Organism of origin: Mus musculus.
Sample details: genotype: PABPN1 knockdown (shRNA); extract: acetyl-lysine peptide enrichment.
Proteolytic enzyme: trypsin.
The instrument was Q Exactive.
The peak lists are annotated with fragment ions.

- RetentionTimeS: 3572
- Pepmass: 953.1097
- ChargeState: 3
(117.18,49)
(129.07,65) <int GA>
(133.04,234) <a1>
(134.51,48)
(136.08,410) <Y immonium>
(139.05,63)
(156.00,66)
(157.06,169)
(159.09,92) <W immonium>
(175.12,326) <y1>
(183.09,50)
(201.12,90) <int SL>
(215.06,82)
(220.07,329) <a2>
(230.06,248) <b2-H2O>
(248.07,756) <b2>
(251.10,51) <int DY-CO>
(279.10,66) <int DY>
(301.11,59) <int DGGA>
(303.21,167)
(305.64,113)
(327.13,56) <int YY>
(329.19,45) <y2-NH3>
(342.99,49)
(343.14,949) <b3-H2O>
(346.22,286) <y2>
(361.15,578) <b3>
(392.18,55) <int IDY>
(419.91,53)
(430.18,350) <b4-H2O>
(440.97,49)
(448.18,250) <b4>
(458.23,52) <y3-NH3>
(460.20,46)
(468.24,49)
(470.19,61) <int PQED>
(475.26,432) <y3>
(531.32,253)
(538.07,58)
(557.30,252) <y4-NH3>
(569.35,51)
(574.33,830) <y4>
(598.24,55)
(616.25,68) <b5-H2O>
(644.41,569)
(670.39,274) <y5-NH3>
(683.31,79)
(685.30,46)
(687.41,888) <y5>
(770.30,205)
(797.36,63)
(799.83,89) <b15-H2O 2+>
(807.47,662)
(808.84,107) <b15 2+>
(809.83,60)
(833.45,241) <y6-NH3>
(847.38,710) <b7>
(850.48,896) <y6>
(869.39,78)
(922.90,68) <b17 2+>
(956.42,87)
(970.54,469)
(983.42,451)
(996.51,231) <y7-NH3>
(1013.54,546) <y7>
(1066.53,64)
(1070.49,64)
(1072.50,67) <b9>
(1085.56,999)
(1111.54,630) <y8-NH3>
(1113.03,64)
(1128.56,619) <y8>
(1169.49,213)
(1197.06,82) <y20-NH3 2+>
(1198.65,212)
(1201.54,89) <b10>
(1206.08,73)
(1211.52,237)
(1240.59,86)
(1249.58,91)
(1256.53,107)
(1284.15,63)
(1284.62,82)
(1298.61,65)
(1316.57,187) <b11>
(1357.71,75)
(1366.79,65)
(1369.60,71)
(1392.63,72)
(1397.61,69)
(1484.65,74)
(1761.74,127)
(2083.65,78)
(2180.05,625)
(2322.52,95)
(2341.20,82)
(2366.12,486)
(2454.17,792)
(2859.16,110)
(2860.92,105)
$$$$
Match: C(+57.02)SLSWGRPQEDGGADIDYYIVEK(+43.01)R
ID confidence: highly likely
Modified residues: carbamidomethylation on C1 and carbamylation on K23
Precursor mass error: -2.3 ppm
Matched intensity: 57%
Species: Mus musculus